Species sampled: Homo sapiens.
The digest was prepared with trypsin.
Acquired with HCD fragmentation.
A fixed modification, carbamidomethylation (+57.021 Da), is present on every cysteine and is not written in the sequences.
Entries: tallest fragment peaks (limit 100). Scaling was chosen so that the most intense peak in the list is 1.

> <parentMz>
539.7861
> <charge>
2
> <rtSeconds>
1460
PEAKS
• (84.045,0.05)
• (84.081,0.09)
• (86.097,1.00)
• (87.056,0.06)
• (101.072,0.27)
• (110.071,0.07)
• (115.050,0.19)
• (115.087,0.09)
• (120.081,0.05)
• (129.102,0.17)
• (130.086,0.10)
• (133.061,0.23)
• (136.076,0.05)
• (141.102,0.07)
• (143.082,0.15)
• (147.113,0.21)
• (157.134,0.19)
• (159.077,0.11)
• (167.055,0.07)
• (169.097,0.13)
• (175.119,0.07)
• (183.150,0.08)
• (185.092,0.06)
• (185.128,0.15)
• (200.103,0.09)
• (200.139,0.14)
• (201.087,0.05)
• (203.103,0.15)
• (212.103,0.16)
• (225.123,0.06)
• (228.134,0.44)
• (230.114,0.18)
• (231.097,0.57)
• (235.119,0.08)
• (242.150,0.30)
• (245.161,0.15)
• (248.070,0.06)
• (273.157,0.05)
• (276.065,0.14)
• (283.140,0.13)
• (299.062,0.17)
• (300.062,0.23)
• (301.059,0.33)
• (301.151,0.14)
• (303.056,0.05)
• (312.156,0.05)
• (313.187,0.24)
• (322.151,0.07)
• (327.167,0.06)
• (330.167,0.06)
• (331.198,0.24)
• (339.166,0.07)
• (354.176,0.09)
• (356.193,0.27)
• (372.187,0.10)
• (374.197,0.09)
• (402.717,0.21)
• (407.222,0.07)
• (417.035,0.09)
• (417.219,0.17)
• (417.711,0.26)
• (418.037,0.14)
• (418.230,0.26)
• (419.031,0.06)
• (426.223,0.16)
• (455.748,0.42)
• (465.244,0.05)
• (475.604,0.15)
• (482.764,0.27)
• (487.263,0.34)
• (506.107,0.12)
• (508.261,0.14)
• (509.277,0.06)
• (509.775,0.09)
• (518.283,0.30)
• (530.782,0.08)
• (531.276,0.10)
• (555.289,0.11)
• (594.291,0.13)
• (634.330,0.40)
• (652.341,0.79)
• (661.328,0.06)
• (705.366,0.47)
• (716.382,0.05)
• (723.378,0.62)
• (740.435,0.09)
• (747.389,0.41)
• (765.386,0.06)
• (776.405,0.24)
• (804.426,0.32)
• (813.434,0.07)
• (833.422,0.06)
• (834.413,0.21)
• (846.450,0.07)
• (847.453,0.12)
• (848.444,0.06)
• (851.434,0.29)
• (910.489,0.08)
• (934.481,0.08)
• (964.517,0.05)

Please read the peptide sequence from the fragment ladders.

Since the precursor at m/z 539.7861 has charge 2+, its neutral mass is 1077.558 Da.

Reading from the C-terminal end, the y series starts at water plus a proton (19.018):
y1 147.113: +128.095 = K
y3 331.198: +184.085 = a gap (could be P + S, in either order)
y4 418.230: +87.032 = S
y5 555.289: +137.059 = H
y6 652.341: +97.052 = P
y7 723.378: +71.037 = A
y8 851.434: +128.056 = Q
y9 964.517: +113.083 = L/I
Whole peptide (MH+) minus the last y ion: 114.05 = a mass that would fit N, or G + G

b ladder, read from the N-terminal end, beginning with a proton (1.007):
b(n) 115.050: +114.043 = a mass that would fit N, or G + G
b(n) 228.134: +113.084 = L/I
b(n) 356.193: +128.059 = Q

What the steps support is <114.043>LQAPHS<184.085>K; they leave the rest open. Mass does not tell L from I, so L stands for either.

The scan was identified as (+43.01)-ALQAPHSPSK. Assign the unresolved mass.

114.043 Da is (+43.01)-A, whose residues add up to 114.043.
184.085 Da is PS, whose residues add up to 184.085.
Peptide mass: 1077.557 Da (calculated).

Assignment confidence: 0.99
Peaks accounted for: 86.10 = immonium L/I, 652.34 = y_6, 723.38 = y_7, 705.37 = y_7-18, 228.13 = b_2, 634.33 = y_6-18, 242.15 = int LQ, 851.43 = y_8, 482.76 = y_9(2+), 101.07 = immonium Q, 356.19 = b_3, 417.71 = y_8-17(2+), 418.23 = y_4, 331.20 = y_3, 313.19 = y_3-18, 834.41 = y_8-17, 147.11 = y_1, 115.05 = b_1, 417.22 = y_8-18(2+), 129.10 = y_1-18, 426.22 = y_8(2+), 200.14 = a_2, 169.10 = int AP, 555.29 = y_5, 130.09 = y_1-17, 531.28 = precursor-17(2+), 200.10 = int QA, 84.08 = immonium K-17, 530.78 = precursor-18(2+), 235.12 = int PH, 339.17 = b_3-17, 141.10 = int AP-28, 322.15 = int PHS, 110.07 = immonium H, 833.42 = y_8-18, 185.09 = int SP, 87.06 = a_1, 84.05 = immonium Q-17, 964.52 = y_9